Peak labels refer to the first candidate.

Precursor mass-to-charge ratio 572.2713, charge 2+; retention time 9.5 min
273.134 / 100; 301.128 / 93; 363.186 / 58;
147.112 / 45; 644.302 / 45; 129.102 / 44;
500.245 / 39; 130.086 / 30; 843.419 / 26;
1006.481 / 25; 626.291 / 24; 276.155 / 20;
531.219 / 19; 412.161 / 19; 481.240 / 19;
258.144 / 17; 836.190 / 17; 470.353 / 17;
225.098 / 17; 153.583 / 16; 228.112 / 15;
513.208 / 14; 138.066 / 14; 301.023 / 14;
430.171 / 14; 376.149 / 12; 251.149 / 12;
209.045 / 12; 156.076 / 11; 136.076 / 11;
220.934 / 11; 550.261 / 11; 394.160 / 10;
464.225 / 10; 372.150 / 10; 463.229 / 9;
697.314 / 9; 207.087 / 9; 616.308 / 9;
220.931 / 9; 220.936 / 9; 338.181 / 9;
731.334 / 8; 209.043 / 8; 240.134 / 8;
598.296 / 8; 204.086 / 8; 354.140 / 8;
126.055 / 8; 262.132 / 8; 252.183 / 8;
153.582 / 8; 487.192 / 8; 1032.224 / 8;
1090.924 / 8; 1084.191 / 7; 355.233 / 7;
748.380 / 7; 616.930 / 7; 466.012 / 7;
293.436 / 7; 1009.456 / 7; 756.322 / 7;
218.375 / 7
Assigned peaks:
ion	m/z
y1-H2O	129.102
y1-NH3	130.086
imm Y	136.076
y1	147.112
HS-H2O internal	207.087
HS internal	225.098
IH internal	251.149
y2-H2O	258.144
a2	273.134
y2	276.155
b2	301.128
IHS internal	338.181
HSE internal	354.140
y3	363.186
YET-H2O internal	376.149
YET internal	394.160
b3-H2O	412.161
b3	430.171
ETIH internal	481.240
y4	500.245
b4-H2O	513.208
b4	531.219
a5	616.308
b5-H2O	626.291
b5	644.302
y7	843.419
y8	1006.481
Proposed sequence: HYETIHSEK
P(correct): 99%
Molecular formula: C50H74N14O17; Precursor error: -6.6 ppm; Bonds covered: 8 of 8; Observed mass: 1142.528 Da

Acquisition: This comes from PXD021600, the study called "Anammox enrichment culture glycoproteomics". The study covers Candidatus Kuenenia stuttgartensis and Candidatus Brocadia sapporoensis. Conditions of this sample: material: enrichment culture biomass. The protein sample was treated with trypsin for digestion. For these measurements the instrument was Q Exactive and fragmentation was done by HCD.